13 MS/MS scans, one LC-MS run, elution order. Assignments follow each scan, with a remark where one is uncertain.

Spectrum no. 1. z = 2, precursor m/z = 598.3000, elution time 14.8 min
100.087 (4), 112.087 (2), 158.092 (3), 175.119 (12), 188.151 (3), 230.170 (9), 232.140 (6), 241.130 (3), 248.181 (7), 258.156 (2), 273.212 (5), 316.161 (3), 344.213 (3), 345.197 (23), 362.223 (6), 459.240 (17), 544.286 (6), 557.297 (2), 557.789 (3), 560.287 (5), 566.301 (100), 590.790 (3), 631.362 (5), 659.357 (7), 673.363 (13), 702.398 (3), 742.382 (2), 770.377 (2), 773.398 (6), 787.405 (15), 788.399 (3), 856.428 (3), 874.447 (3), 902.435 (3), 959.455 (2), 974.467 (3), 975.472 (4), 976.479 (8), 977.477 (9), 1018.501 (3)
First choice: [TMT6plex]-N[Deamidated]NTVNTM[Oxidation]R (60%) / [TMT6plex]-NN[Deamidated]TVNTM[Oxidation]R (35%)
The site of the modification is ambiguous.
Precursor neutral mass: 1194.585 Da
Peak assignments, taking the likeliest candidate:
mz,ion
112.09,imm. R-NH3
158.09,y1-NH3
175.12,y1
230.17,tag ion
258.16,y2-CH4SO
345.20,b1
459.24,b2
560.29,b3
566.30,parent-CH4SO²⁺
631.36,a4
659.36,b4
673.36,y6-CH4SO
773.40,b5
787.41,y7-CH4SO
856.43,b6-H2O
874.45,b6

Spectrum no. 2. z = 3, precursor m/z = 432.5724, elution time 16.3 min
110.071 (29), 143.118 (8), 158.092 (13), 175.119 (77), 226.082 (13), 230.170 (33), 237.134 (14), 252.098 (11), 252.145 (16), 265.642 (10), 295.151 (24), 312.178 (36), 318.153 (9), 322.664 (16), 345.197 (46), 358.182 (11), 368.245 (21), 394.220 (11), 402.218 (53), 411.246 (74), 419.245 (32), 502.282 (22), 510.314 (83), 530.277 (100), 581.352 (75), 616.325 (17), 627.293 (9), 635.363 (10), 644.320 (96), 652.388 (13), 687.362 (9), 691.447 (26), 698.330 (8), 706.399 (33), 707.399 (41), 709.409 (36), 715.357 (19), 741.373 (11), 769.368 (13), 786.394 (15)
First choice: [TMT6plex]-N[Deamidated]GQNAAVVHR (99%)
Modified residues: a TMT 6/10/11-plex tag on the N-terminus and deamidation on N1 | Formula: C51[13C]4H91N18[15N]O17 | Matched intensity: 75% | From protein: Torsin-1A-interacting protein 1 (Tor1aip1, Q5PQX1) | Location: 471-480 | Precursor neutral mass: 1294.695 Da
Peak assignments:
mz,ion
110.07,imm. H
158.09,y1-NH3
175.12,y1
230.17,tag ion
237.13,internal-VH
295.15,y2-NH3
312.18,y2
345.20,b1
394.22,y3-NH3
402.22,b2
411.25,y3
502.28,a3
510.31,y4
530.28,b3
581.35,y5
616.33,a4
627.29,b4-NH3
635.36,y6-NH3
644.32,b4
652.39,y6
687.36,a5
698.33,b5-NH3
715.36,b5
769.37,b6-NH3
786.39,b6

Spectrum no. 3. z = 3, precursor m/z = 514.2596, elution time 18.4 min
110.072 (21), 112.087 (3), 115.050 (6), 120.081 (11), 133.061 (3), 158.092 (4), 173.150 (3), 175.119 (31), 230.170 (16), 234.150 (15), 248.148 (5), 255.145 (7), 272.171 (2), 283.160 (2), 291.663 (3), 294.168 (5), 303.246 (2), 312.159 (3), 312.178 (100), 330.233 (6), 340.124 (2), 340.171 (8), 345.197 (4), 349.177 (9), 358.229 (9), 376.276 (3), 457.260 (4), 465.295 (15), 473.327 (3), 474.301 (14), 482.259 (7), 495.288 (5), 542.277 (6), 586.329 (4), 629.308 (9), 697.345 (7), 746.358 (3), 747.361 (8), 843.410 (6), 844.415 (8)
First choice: [TMT6plex]-QHSDPC[Carbamidomethyl]SLNPR selected as M+1 (99%)
Modified residues: a TMT 6/10/11-plex tag on the N-terminus and carbamidomethylation on C6 | Formula: C60[13C]4H103N20[15N]O21S | Matched intensity: 44% | From protein: von Willebrand factor (Vwf, F1M957) | Location: 565-575 | Precursor neutral mass: 1539.757 Da (M+1 peak)
Peak assignments:
mz,ion
110.07,imm. H
112.09,imm. R-NH3
158.09,y1-NH3
175.12,y1
230.17,tag ion
248.15,b2²⁺
255.15,y2-NH3
272.17,y2
291.66,b3²⁺
330.23,a1
340.12,internal-HSD
340.17,b4-H2O²⁺
349.18,b4²⁺
358.23,b1
495.29,b2
586.33,y5
697.35,b4
746.36,y6
747.36,y6 13C
843.41,y7
844.42,y7 13C

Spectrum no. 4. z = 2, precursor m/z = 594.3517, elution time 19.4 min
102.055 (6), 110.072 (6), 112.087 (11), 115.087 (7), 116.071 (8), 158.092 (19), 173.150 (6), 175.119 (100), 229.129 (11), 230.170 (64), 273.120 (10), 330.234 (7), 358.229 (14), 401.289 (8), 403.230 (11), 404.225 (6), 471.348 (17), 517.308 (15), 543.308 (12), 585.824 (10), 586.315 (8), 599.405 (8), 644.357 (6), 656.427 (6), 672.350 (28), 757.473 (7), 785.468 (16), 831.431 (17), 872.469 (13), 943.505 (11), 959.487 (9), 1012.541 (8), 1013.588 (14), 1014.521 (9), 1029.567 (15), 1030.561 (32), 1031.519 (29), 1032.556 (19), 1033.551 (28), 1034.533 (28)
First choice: K[TMT6plex]LQGEIDR (45%) / [TMT6plex]-KLQGEIDR (10%) / something unlisted (45%)
The site of the modification is ambiguous.
Precursor neutral mass: 1186.689 Da
Peak assignments, taking the likeliest candidate:
mz,ion
102.06,imm. E
112.09,imm. R-NH3
158.09,y1-NH3
175.12,y1
230.17,tag ion
273.12,y2-NH3
403.23,y3
471.35,b2
599.41,b3
656.43,b4
757.47,a5
785.47,b5
1013.59,b7

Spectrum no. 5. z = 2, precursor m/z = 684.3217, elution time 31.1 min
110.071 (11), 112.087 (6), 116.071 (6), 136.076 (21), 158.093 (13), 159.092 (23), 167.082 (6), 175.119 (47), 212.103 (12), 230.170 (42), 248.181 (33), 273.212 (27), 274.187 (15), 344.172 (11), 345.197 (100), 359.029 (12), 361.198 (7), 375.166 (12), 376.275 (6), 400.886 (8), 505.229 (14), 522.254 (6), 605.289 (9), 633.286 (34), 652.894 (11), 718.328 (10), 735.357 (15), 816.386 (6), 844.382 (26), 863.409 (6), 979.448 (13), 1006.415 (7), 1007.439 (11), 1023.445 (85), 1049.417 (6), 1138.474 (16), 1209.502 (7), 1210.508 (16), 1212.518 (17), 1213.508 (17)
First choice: [TMT6plex]-N[Deamidated]C[Carbamidomethyl]QPNYWR (99%)
Modified residues: a TMT 6/10/11-plex tag on the N-terminus, deamidation on N1 and carbamidomethylation on C2 | Formula: C57[13C]4H87N16[15N]O17S | Matched intensity: 71% | From protein: N(4)-(Beta-N-acetylglucosaminyl)-L-asparaginase (Aga, P30919) | Location: 162-169 | Precursor neutral mass: 1366.629 Da
Peak assignments:
mz,ion
112.09,imm. R-NH3
136.08,imm. Y
158.09,y1-NH3
159.09,imm. W
175.12,y1
212.10,internal-PN
230.17,tag ion
344.17,y2-NH3
345.20,b1
361.20,y2
375.17,internal-PNY
505.23,b2
605.29,a3
633.29,b3
718.33,y5-NH3
735.36,y5
816.39,a5
844.38,b5
863.41,y6
979.45,a6
1006.42,y7-NH3
1007.44,b6
1023.45,y7

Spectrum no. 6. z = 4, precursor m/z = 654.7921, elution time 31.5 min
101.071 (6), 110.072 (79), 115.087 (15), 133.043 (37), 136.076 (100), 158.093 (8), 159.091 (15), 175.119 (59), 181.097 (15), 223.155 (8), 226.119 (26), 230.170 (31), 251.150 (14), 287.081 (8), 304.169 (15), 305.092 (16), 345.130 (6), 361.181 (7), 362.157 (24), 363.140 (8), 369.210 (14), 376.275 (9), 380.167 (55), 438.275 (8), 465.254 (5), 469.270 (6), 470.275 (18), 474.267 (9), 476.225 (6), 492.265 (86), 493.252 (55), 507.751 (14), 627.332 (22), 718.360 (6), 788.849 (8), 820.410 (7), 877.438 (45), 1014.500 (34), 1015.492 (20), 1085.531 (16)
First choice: NQHIPQYC[Carbamidomethyl]GSC[Carbamidomethyl]WAHGSTSALADR (90%)
Modified residues: carbamidomethylation on C8 and carbamidomethylation on C11 | Formula: C109H162N36O36S2 | Matched intensity: 73% | From protein: Cathepsin Z (Ctsz, Q9R1T3) | Location: 84-106 | Precursor neutral mass: 2615.139 Da
Peak assignments:
mz,ion
101.07,imm. Q
110.07,imm. H
133.04,imm. C(cam)
136.08,imm. Y
158.09,y1-NH3
159.09,imm. W
175.12,y1
181.10,y3²⁺
223.16,internal-HI-CO
226.12,internal-PQ
251.15,internal-HI
287.08,internal-C[Carbamidomethyl]GS-H2O
305.09,internal-C[Carbamidomethyl]GS
361.18,y3
362.16,b3-H2O
363.14,b3-NH3
380.17,b3
465.25,a4
474.27,y4
476.23,b4-NH3
493.25,b4
507.75,y10²⁺
718.36,b6
820.41,y8
877.44,y9
1014.50,y10
1085.53,y11

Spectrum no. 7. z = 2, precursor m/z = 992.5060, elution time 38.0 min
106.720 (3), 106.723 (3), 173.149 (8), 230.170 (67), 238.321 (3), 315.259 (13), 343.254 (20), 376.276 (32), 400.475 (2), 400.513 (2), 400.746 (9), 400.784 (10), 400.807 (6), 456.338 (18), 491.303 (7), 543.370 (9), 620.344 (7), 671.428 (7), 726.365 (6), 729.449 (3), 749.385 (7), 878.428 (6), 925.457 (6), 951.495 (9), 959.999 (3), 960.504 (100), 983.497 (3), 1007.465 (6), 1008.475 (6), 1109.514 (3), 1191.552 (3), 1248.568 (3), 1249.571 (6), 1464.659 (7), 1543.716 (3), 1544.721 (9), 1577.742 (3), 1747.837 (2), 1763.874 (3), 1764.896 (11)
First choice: [TMT6plex]-LLSQGM[Oxidation]TEEEEDK[TMT6plex] selected as M+1 (99%)
Modified residues: a TMT 6/10/11-plex tag on the N-terminus, oxidation on M6 and a TMT 6/10/11-plex tag on K13 | Formula: C77[13C]8H141N17[15N]2O32S | Matched intensity: 73% | From protein: Phosphoinositide 3-kinase regulatory subunit 4 (Pik3r4, P0C0R5) | Location: 774-786 | Precursor neutral mass: 1982.997 Da (M+1 peak)
Peak assignments:
mz,ion
230.17,tag ion
315.26,a1
343.25,b1
376.28,y1
456.34,b2
491.30,y2
543.37,b3
620.34,y3
671.43,b4
749.39,y4
878.43,y5
960.00,parent-CH4SO²⁺
960.50,parent-CH4SO²⁺ 13C
983.50,parent-NH3²⁺
1007.47,y6
1008.48,y6 13C
1191.55,y8-CH4SO

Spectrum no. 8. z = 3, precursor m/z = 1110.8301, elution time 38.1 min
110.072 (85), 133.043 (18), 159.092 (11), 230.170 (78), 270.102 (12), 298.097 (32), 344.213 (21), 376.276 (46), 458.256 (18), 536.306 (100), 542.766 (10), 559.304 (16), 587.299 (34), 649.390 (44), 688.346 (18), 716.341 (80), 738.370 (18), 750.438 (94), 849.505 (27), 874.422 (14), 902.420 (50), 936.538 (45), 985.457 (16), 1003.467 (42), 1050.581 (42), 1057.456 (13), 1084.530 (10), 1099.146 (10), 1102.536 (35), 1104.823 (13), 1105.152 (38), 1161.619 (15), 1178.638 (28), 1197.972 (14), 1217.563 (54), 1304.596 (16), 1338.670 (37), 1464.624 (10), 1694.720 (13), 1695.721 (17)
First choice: [TMT6plex]-NNEEWTVDSC[Carbamidomethyl]TEC[Carbamidomethyl]HC[Carbamidomethyl]QNSVTIC[Carbamidomethyl]K[TMT6plex] selected as M+1 (99%)
Modified residues: a TMT 6/10/11-plex tag on the N-terminus, carbamidomethylation on C10, carbamidomethylation on C13, carbamidomethylation on C15, carbamidomethylation on C22 and a TMT 6/10/11-plex tag on K23 | Formula: C129[13C]8H215N37[15N]2O49S4 | Matched intensity: 96% | From protein: Thrombospondin-1 (Thbs1, A0A0G2JV24) | Location: 328-350 | Precursor neutral mass: 3329.468 Da (M+1 peak)
Peak assignments:
mz,ion
110.07,imm. H
133.04,imm. C(cam)
159.09,imm. W
230.17,tag ion
270.10,internal-C[Carbamidomethyl]H-CO
298.10,internal-C[Carbamidomethyl]H
344.21,b1
376.28,y1
458.26,b2
536.31,y2
559.30,a3
587.30,b3
649.39,y3
688.35,a4
716.34,b4
738.37,y10²⁺
750.44,y4
849.51,y5
874.42,a5
902.42,b5
936.54,y6
985.46,b6-H2O
1003.47,b6
1050.58,y7
1084.53,b7-H2O
1102.54,b7
1104.82,parent-NH3³⁺
1105.15,parent-NH3³⁺ 13C
1161.62,y8-NH3
1178.64,y8
1217.56,b8
1304.60,b9
1338.67,y9
1464.62,b10
1694.72,b12
1695.72,b12 13C

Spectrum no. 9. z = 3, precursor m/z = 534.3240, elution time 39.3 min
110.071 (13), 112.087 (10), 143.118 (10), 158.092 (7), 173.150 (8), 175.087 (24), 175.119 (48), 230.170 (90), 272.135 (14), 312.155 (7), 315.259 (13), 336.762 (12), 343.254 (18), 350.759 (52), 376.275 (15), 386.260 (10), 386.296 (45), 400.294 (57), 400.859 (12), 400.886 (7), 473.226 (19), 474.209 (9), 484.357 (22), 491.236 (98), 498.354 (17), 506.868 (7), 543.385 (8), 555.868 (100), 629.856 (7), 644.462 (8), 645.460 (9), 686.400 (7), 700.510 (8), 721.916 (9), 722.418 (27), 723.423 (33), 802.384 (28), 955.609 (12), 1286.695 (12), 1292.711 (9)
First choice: [TMT6plex]-IK[TMT6plex]VPVDW[Oxidation]NR (75%) / something unlisted (25%)
Precursor neutral mass: 1599.950 Da
Peak assignments:
mz,ion
112.09,imm. R-NH3
158.09,y1-NH3
175.12,y1
230.17,tag ion
272.14,y2-NH3
312.16,internal-PVD
315.26,a1
343.25,b1
350.76,b2²⁺
400.29,b3²⁺
473.23,y3-H2O
474.21,y3-NH3
491.24,y3
498.35,b5²⁺
555.87,b6²⁺
629.86,y8²⁺
700.51,b2
802.38,y6

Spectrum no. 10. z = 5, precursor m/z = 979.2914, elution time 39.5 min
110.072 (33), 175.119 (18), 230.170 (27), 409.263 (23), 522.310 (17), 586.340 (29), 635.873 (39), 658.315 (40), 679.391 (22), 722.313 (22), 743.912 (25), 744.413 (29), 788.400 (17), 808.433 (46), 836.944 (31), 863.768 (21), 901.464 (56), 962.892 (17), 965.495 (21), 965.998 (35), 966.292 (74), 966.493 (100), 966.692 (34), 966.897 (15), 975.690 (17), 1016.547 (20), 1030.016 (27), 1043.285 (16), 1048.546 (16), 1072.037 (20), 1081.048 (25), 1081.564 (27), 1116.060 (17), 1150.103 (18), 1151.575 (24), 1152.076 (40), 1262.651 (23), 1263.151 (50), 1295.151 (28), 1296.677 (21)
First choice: [TMT6plex]-ETK[TMT6plex]PEQVSEEGEQETAAPEHEGTYGK[TMT6plex]PVLTLDM[Oxidation]PSSER selected as M+3 (80%) / [TMT6plex]-ETK[TMT6plex]PEQVSEEGEQETAAPEHEGTYGK[TMT6plex]PVLTLDMP[Oxidation]SSER selected as M+3 (5%)
The site of the modification is ambiguous.
From protein: A-kinase anchor protein 12 (Akap12, Q5QD51) | Location: 1305-1342 | Precursor neutral mass: 4891.421 Da (M+3 peak)
Peak assignments, taking the likeliest candidate:
mz,ion
110.07,imm. H
175.12,y1
230.17,tag ion
409.26,b3²⁺
522.31,b5²⁺
586.34,b6²⁺
635.87,b7²⁺
658.32,y6-CH4SO
679.39,b8²⁺
722.31,y6
743.91,b9²⁺
744.41,b9²⁺ 13C
808.43,b10²⁺
836.94,b11²⁺
901.46,b12²⁺
965.50,b13²⁺
966.00,b13²⁺ 13C
966.49,b13²⁺ 13C2
1016.55,y17-CH4SO²⁺
1030.02,b14²⁺
1048.55,y17²⁺
1116.06,b16²⁺
1151.58,b17²⁺
1152.08,b17²⁺ 13C
1296.68,y12-CH4SO

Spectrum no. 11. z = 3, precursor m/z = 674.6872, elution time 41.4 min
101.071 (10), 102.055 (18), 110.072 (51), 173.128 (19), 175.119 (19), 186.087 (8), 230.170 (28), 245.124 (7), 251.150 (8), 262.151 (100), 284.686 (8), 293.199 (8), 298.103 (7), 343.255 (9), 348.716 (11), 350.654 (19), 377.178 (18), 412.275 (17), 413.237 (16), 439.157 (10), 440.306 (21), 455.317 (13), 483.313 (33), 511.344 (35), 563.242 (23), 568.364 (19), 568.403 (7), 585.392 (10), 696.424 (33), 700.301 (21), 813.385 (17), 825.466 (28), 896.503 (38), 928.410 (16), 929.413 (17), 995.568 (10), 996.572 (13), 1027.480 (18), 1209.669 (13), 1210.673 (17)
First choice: [TMT6plex]-PLAGQEAVVDLHADDSR (99%)
Modified residues: a TMT 6/10/11-plex tag on the N-terminus | Formula: C83[13C]4H141N24[15N]O30 | Matched intensity: 78% | From protein: Apoptotic chromatin condensation inducer in the nucleus (Acin1, E9PST5) | Location: 881-897 | Precursor neutral mass: 2021.040 Da
Peak assignments:
mz,ion
101.07,imm. Q
102.06,imm. E
110.07,imm. H
175.12,y1
186.09,internal-GQ
230.17,tag ion
245.12,y2-NH3
251.15,internal-LH
262.15,y2
350.65,y6²⁺
377.18,y3
439.16,internal-HADD
440.31,b2
511.34,b3
563.24,y5
568.36,b4
696.42,b5
700.30,y6
813.39,y7
825.47,b6
896.50,b7
928.41,y8
929.41,y8 13C
995.57,b8
1027.48,y9
1209.67,b10
1210.67,b10 13C

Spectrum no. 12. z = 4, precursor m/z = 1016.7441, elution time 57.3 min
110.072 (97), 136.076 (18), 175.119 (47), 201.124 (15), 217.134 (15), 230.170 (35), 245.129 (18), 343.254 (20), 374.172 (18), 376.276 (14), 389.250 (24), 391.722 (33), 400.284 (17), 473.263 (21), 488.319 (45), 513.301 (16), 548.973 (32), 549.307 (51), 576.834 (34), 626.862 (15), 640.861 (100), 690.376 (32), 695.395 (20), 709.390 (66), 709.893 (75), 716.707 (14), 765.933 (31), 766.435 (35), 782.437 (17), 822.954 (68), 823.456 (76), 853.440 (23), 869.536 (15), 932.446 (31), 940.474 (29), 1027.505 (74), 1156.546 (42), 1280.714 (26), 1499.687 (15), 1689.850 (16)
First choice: [TMT6plex]-SPRPDASIVQHINPFEEGETEDDLESSYSDVTIR selected as M+2 (90%)
Modified residues: a TMT 6/10/11-plex tag on the N-terminus | Formula: C171[13C]4H270N45[15N]O65 | Matched intensity: 87% | From protein: Torsin-1A-interacting protein 1 (Tor1aip1, Q5PQX1) | Location: 203-236 | Precursor neutral mass: 4062.947 Da (M+2 peak)
Peak assignments:
mz,ion
110.07,imm. H
136.08,imm. Y
175.12,y1
201.12,internal-SI
217.13,internal-PF-CO
230.17,tag ion
245.13,internal-PF
374.17,internal-PFE
389.25,y3
391.72,b5²⁺
473.26,b11³⁺
488.32,y4
548.97,b13³⁺
549.31,b13³⁺ 13C
576.83,b9²⁺
640.86,b10²⁺
690.38,y6
709.39,b11²⁺
709.89,b11²⁺ 13C
765.93,b12²⁺
766.44,b12²⁺ 13C
782.44,b5
822.95,b13²⁺
823.46,b13²⁺ 13C
853.44,y7
940.47,y8
1027.51,y9
1156.55,y10
1280.71,b10
1499.69,y13

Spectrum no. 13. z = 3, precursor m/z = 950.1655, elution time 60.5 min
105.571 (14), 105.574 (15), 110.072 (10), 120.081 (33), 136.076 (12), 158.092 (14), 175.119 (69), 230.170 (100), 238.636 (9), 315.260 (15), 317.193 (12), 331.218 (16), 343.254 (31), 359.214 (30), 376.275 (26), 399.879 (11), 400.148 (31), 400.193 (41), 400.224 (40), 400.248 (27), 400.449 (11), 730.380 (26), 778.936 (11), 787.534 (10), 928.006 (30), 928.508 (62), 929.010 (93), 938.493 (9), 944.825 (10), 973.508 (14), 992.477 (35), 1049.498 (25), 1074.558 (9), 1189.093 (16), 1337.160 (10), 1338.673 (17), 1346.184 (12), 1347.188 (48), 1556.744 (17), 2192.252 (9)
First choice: [TMT6plex]-EIEEFDGLEALRLEGNTVGVEAAR selected as M+2 (90%)
Modified residues: a TMT 6/10/11-plex tag on the N-terminus | Formula: C120[13C]4H201N32[15N]O43 | Matched intensity: 54% | Precursor neutral mass: 2847.475 Da (M+2 peak)
Peak assignments:
mz,ion
120.08,imm. F
158.09,y1-NH3
175.12,y1
230.17,tag ion
317.19,y3
331.22,a1
359.21,b1
730.38,b4
928.01,y18²⁺
928.51,y18²⁺ 13C
929.01,y18²⁺ 13C2
973.51,y10
992.48,b6
1049.50,b7

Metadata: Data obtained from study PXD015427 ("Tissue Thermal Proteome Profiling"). Organism of origin: Rattus norvegicus. Protease for the digest: trypsin. Instrument: Q Exactive (fragmentation by HCD).